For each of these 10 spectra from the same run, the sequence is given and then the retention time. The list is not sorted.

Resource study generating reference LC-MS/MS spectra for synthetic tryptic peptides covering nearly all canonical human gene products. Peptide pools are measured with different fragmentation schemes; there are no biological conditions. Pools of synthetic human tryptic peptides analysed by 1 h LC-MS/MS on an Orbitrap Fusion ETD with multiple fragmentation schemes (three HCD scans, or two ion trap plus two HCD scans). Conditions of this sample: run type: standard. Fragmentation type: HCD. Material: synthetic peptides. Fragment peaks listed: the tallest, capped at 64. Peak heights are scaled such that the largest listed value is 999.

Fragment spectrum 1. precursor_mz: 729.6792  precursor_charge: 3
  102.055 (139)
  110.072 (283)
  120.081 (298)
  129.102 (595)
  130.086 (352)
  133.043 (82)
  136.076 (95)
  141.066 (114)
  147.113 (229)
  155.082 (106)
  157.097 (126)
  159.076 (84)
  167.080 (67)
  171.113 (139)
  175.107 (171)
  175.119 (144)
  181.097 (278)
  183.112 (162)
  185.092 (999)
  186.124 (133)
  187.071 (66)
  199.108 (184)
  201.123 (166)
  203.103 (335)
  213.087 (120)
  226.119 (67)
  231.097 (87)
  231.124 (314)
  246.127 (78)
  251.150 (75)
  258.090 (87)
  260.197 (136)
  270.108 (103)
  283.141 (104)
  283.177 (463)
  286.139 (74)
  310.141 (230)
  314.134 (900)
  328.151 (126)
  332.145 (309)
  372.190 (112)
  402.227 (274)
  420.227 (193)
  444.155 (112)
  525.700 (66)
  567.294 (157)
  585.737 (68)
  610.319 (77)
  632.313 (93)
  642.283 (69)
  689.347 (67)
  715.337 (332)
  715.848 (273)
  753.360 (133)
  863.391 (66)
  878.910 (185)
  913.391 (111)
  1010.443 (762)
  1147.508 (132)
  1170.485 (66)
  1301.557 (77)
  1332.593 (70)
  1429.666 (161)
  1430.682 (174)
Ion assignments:
y1 +K 147.113
y2 +L 260.197
y3 +C[Carbamidomethyl] 420.227
y4 +F 567.294
y6 +GE 753.360
y7 +C[Carbamidomethyl] 913.391
y8 +P 1010.443
y9 +H 1147.508
y12 +PGK 1429.666
y12^2 715.337
y15^2 +PTE 878.910
b2 +TT 203.103
b3 +E 332.145
y1-H2O 129.102
y1-NH3 130.086
b2-H2O 185.092
b3-H2O 314.134
a2 175.107
int PG 155.082
int GE-CO 159.076
int PT-CO 171.113
int PT-H2O 181.097
int GK 186.124
int GE 187.071
int PT 199.108
int TE-H2O 213.087
int TE 231.097
int PC[Carbamidomethyl] 258.090
int PGK 283.177
int PTE-H2O 310.141
int PTE 328.151
int PC[Carbamidomethyl]GE 444.155
int PTEPGK 610.319
imm(E) 102.055
imm(H) 110.072
imm(F) 120.081
imm(C(cam)) 133.043
Proposed peptide: TTEVPTEPGKHPC[Carbamidomethyl]GEFC[Carbamidomethyl]LK [almost certain]
Recorded at 28.1 min

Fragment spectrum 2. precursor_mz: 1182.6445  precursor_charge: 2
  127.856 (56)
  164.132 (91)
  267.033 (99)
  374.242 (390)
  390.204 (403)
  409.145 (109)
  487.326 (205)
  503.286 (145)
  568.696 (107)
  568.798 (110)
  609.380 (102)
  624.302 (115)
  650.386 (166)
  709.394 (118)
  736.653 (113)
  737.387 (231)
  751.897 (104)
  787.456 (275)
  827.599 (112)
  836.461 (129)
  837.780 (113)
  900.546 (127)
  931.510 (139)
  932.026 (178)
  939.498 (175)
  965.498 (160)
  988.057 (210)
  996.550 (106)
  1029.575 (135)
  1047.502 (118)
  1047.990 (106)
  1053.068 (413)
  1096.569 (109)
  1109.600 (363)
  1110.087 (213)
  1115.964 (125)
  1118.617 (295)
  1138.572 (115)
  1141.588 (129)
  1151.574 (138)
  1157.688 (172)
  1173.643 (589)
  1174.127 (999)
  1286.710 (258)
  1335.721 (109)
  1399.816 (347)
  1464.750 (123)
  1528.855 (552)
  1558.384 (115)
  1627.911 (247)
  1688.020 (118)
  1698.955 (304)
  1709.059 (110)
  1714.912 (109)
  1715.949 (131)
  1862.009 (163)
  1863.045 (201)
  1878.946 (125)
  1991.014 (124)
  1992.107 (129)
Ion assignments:
y3 +NLK 374.242
y4 +I 487.326
y5 +Y 650.386
y6 +H 787.456
y7 +L 900.546
y8 +E 1029.575
y9 +K 1157.688
y10 +E 1286.710
y11 +L 1399.816
y12 +E 1528.855
y13 +V 1627.911
y14 +A 1698.955
y15 +Y 1862.009
y15^2 931.510
y16^2 +L 988.057
b3 +ELF 390.204
b4 +L 503.286
b6 +YA 737.387
b7 +V 836.461
b8 +E 965.498
b11 +LEK 1335.721
b12 +E 1464.750
b14 +LH 1714.912
b15^2 +Y 939.498
b16 +I 1991.014
b17^2 +N 1053.068
b18^2 +L 1109.600
a6 709.394
prec-H2O^2 1173.643
prec-NH3^2 1174.127
Proposed peptide: ELFLYAVELEKELHYINLK [almost certain]
Recorded at 58.2 min

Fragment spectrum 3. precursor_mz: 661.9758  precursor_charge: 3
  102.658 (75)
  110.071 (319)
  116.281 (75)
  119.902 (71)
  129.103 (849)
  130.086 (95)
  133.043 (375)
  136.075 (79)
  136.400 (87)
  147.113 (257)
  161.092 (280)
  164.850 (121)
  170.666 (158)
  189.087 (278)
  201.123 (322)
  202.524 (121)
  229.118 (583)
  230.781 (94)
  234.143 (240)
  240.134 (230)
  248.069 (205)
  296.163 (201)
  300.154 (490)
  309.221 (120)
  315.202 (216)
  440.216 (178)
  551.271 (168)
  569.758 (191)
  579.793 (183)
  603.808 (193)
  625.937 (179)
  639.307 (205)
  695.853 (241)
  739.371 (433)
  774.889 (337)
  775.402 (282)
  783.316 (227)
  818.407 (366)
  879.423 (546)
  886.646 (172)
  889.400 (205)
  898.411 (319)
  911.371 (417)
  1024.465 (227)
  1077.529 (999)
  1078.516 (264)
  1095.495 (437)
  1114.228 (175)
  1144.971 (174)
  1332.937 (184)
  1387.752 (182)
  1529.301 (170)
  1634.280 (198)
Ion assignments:
y1 +K 147.113
y2 +S 234.143
y8 879.423
y8^2 440.216
y10 +PT 1077.529
y13^2 +GQK 695.853
y14^2 +S 739.371
y15^2 +A 774.889
y16^2 +S 818.407
y17^2 +C[Carbamidomethyl] 898.411
b2 +TS 189.087
y1-H2O 129.103
y1-NH3 130.086
a2 161.092
imm(C(cam)) 133.043
Proposed peptide: TSC[Carbamidomethyl]SASGQKPTPC[Carbamidomethyl]LSSTSK [almost certain]
Recorded at 17.2 min

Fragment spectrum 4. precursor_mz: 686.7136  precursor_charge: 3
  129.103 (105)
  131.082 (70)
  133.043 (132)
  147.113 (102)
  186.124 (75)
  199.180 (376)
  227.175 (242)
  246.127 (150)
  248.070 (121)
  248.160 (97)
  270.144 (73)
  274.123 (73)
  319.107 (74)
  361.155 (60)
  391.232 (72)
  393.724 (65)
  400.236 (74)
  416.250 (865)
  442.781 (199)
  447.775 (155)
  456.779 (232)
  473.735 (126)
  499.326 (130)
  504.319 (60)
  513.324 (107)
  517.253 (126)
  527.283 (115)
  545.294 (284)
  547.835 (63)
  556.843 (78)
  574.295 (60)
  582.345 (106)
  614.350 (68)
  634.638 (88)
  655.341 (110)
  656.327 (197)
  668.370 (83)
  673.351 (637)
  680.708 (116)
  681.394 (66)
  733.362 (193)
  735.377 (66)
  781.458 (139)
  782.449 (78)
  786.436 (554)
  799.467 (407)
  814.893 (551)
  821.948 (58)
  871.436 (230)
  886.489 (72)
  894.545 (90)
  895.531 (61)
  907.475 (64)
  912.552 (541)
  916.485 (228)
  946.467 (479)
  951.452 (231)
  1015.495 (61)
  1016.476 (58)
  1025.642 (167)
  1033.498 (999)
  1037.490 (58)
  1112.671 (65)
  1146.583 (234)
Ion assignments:
y1 +K 147.113
y2 +T 248.160
y4 +PA 416.250
y5 +E 545.294
y6 +Q 673.351
y7 +I 786.436
y7^2 393.724
y8 +C[Carbamidomethyl] 946.467
y8^2 473.735
y9 +S 1033.498
y9^2 517.253
y10 +L 1146.583
y17^2 916.485
b2 +LL 227.175
b8 799.467
b8^2 400.236
b9 +L 912.552
b9^2 456.779
b10 +L 1025.642
b10^2 513.324
b11 +S 1112.671
b11^2 556.843
b15^2 821.948
y1-H2O 129.103
y5-H2O 527.283
y6-H2O 655.341
y6-NH3 656.327
y9-H2O 1015.495
y9-NH3 1016.476
y17-H2O^2 907.475
b7-NH3 681.394
b8-H2O 781.458
b8-H2O^2 391.232
b9-H2O 894.545
b9-NH3 895.531
b9-H2O^2 447.775
b10-H2O^2 504.319
b11-H2O^2 547.835
a2 199.180
prec-H2O^3 680.708
int GK 186.124
int C[Carbamidomethyl]I-CO 246.127
int SC[Carbamidomethyl] 248.070
int PAT 270.144
int C[Carbamidomethyl]I 274.123
int LSC[Carbamidomethyl] 361.155
imm(C(cam)) 133.043
Proposed peptide: LLGKQGTTLLSC[Carbamidomethyl]IQEPATK [almost certain]
Recorded at 38.8 min

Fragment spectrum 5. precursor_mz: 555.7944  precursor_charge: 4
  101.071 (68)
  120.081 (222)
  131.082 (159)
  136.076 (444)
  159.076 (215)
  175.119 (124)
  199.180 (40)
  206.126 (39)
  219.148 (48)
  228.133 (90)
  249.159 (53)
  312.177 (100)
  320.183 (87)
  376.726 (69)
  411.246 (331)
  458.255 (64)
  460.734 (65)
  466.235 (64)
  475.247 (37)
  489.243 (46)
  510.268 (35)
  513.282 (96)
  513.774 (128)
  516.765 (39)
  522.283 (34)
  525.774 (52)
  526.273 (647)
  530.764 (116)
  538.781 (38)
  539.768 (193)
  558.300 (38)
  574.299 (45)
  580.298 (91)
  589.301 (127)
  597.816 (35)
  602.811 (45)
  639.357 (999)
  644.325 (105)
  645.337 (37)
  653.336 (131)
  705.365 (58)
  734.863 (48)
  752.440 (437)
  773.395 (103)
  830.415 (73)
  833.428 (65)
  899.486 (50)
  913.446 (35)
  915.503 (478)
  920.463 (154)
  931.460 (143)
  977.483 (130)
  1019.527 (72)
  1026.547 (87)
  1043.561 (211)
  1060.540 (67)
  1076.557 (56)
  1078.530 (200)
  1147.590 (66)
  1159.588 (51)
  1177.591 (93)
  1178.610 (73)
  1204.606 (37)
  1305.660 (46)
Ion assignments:
y1 +R 175.119
y2 +H 312.177
y3 +V 411.246
y3^2 206.126
y4 +D 526.273
y5 +L 639.357
y5^2 320.183
y6 +L 752.440
y6^2 376.726
y7 +Y 915.503
y7^2 458.255
y8 +Q 1043.561
y8^2 522.283
b2 +TG 159.076
b6 558.300
b7 +F 705.365
b9 +PE 931.460
b9^2 466.235
b10 +F 1078.530
b10^2 539.768
b11 +V 1177.591
b11^2 589.301
b12 +Q 1305.660
b12^2 653.336
b13^2 +Y 734.863
y8-H2O^2 513.282
y8-NH3^2 513.774
b9-H2O 913.446
b10-H2O^2 530.764
b11-H2O 1159.588
b11-H2O^2 580.298
b12-H2O^2 644.325
a2 131.082
int VQ 228.133
imm(Q) 101.071
imm(F) 120.081
imm(Y) 136.076
Proposed peptide: TGSGVRFPEFVQYLLDVHR [almost certain]
Recorded at 56.6 min

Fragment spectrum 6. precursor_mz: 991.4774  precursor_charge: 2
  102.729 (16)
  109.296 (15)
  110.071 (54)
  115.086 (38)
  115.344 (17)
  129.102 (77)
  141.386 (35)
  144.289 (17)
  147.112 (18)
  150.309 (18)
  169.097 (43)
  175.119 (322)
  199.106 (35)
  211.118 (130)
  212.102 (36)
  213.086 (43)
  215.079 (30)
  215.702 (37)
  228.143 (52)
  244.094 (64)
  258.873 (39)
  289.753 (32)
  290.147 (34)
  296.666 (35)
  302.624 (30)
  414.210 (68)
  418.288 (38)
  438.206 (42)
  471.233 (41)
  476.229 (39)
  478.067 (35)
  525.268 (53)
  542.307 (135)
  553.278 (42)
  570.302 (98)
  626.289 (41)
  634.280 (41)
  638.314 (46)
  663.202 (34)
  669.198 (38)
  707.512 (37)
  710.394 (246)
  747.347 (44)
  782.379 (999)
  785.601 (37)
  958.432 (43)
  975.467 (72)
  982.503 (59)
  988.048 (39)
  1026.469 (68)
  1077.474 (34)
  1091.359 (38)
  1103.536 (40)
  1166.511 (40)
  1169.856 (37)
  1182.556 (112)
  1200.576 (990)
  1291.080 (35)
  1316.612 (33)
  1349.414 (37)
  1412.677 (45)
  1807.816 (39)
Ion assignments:
y1 +R 175.119
y2 +D 290.147
y3 +W 476.229
y9 975.467
y10 +Q 1103.536
y11 +P 1200.576
y13 +PD 1412.677
b2 +AR 228.143
b4 +GE 414.210
b5 +G 471.233
b6 +V 570.302
b8 +PD 782.379
b18 1807.816
y9-NH3 958.432
y11-H2O 1182.556
y14-H2O^2 747.347
b2-NH3 211.118
b6-NH3 553.278
a6 542.307
int PD 213.086
int GEG 244.094
Proposed peptide: ARGEGVPDPQGGGQLSWDR [almost certain]
Recorded at 30.7 min

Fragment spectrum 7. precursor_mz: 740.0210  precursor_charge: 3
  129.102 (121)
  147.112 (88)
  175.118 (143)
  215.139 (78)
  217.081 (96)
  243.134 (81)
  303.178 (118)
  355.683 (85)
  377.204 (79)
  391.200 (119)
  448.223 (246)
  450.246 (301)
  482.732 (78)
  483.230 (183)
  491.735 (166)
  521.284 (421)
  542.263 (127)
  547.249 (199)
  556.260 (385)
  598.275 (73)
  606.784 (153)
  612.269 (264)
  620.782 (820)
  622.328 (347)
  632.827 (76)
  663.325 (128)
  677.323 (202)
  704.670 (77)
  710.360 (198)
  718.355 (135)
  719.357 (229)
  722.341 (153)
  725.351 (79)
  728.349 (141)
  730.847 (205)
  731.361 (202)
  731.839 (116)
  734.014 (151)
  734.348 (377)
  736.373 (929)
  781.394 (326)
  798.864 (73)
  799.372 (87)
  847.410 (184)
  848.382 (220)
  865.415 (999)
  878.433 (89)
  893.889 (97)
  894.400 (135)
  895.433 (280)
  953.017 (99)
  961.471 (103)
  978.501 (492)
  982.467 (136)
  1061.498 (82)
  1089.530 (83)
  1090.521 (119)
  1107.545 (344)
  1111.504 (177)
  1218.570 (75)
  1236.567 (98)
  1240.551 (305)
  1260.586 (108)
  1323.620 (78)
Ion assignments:
y1 +R 175.118
y2 +Q 303.178
y3 +F 450.246
y4 +A 521.284
y5 +T 622.328
y6 +N 736.373
y7 +E 865.415
y8 +L 978.501
y9 +E 1107.545
y10 +E 1236.567
y11 +S 1323.620
b4 483.230
b6 +NL 710.360
b6^2 355.683
b7 +A 781.394
b7^2 391.200
b8 +N 895.433
b8^2 448.223
b9 +S 982.467
b9^2 491.735
b10 +E 1111.504
b10^2 556.260
b11 +E 1240.551
b11^2 620.782
b12^2 +L 677.323
b14^2 +EN 798.864
y6-H2O 718.355
y7-H2O 847.410
y7-NH3 848.382
y8-NH3 961.471
y9-H2O 1089.530
y9-NH3 1090.521
y10-H2O 1218.570
b9-H2O^2 482.732
b10-H2O^2 547.249
b11-NH3^2 612.269
prec-H2O^3 734.014
prec-NH3^3 734.348
int EL-CO 215.139
int SE 217.081
int EL 243.134
b14^2 M+1 799.372
Proposed peptide: PDNRNLANSEELENTAFQR [almost certain]
Recorded at 32.4 min

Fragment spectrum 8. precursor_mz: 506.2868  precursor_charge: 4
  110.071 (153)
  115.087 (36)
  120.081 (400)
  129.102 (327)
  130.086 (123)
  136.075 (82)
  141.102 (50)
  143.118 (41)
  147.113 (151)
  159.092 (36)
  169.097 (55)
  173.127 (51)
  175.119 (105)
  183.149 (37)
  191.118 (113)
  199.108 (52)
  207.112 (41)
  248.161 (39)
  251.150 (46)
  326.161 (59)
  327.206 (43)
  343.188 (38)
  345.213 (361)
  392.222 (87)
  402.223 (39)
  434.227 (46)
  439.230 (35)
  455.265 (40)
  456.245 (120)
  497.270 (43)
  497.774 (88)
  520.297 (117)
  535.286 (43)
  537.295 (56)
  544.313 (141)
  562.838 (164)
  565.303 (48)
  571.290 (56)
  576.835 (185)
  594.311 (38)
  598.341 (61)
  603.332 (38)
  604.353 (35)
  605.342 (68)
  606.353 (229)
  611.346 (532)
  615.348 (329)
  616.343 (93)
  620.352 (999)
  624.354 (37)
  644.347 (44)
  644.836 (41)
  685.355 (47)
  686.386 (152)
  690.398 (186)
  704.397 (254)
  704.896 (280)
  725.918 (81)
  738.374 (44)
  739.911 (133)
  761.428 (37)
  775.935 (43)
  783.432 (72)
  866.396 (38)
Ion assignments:
y1 +K 147.113
y2 +T 248.161
y3 +P 345.213
y5 +AQ 544.313
y6 +A 615.348
y7 +A 686.386
y8 +P 783.432
y8^2 392.222
b2 +WR 343.188
b9^2 520.297
b10^2 +I 576.835
b11^2 +S 620.352
b13^2 +PA 704.397
b14^2 +A 739.911
y1-H2O 129.102
y1-NH3 130.086
y3-H2O 327.206
y4-H2O 455.265
y4-NH3 456.245
b2-NH3 326.161
b11-H2O^2 611.346
int PA-CO 141.102
int PA 169.097
int PT 199.108
int PAAAQ 439.230
imm(W) 159.092
b13^2 M+1 704.896
Proposed peptide: WRPLSSRVGISPAAAQPTK [almost certain]
Recorded at 30.0 min

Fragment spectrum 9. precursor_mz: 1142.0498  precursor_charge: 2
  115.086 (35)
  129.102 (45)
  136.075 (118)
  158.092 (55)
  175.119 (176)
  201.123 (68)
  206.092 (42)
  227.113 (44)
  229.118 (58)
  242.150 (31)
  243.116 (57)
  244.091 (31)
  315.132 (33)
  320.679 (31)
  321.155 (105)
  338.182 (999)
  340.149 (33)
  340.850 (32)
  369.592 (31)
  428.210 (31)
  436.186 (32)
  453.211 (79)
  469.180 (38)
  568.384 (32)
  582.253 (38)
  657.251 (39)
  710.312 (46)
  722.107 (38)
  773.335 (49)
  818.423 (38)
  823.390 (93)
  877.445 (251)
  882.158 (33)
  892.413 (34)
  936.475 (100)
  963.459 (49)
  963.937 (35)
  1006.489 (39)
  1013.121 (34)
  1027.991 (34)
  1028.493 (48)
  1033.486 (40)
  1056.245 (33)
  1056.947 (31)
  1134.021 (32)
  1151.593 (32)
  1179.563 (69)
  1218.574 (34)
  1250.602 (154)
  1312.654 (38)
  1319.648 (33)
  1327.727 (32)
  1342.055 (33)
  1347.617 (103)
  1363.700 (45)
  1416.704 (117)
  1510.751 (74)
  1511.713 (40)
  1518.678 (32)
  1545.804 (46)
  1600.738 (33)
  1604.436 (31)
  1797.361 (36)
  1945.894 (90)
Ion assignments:
y1 +R 175.119
y2 +Y 338.182
y3 +D 453.211
y4 +E 582.253
y5 +Q 710.312
y6 +L 823.390
y7 +I 936.475
y9 +NE 1179.563
y10 +A 1250.602
y11 +L 1363.700
y12 +F 1510.751
y14^2 +SR 877.445
y16^2 +GD 963.459
y17^2 +E 1027.991
b2 +VE 229.118
b7 773.335
b9 +FL 1033.486
b11 +AN 1218.574
b12 +E 1347.617
b17 1945.894
y1-NH3 158.092
y2-NH3 321.155
y3-NH3 436.186
b3-H2O 340.149
a2 201.123
int LQ 242.150
int NE 244.091
int ANE 315.132
int LANE 428.210
imm(Y) 136.075
y17^2 M+1 1028.493
Proposed peptide: VEEGDSRFLANEILQEDYR [almost certain]
Recorded at 42.8 min

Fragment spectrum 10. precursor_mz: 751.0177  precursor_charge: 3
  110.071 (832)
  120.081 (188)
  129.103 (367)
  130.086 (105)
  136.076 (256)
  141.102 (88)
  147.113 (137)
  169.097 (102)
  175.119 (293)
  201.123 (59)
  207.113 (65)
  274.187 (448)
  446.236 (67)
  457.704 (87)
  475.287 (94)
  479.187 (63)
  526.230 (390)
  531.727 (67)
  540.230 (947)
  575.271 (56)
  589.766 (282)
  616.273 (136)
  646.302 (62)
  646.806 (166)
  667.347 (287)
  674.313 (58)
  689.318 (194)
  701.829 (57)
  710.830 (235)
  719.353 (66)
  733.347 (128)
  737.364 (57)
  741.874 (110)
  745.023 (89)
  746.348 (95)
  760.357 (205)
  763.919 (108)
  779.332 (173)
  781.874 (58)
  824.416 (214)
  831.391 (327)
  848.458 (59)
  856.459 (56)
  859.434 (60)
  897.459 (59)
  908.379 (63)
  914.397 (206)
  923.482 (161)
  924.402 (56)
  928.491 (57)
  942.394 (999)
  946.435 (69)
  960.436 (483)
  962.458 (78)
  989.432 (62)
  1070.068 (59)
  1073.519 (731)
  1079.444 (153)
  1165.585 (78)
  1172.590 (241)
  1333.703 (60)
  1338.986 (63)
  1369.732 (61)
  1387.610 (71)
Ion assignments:
y1 +R 175.119
y2 +V 274.187
y4 +GD 446.236
y5 +E 575.271
y6 +N 689.318
y7 +A 760.357
y8 +A 831.391
y9 +E 960.436
y10 +L 1073.519
y11 +V 1172.590
b5 616.273
b6 +Y 779.332
b7 +Y 942.394
b8 +H 1079.444
b8^2 540.230
b9^2 +V 589.766
b10^2 +L 646.302
b11^2 +E 710.830
b12^2 +A 746.348
b13^2 +A 781.874
b17^2 989.432
y12-NH3^2 646.806
b11-H2O^2 701.829
a7 914.397
prec-H2O^3 745.023
imm(H) 110.071
imm(Y) 136.076
Proposed peptide: EQRSDYYHVLEAANEGDVR [almost certain]
Recorded at 32.8 min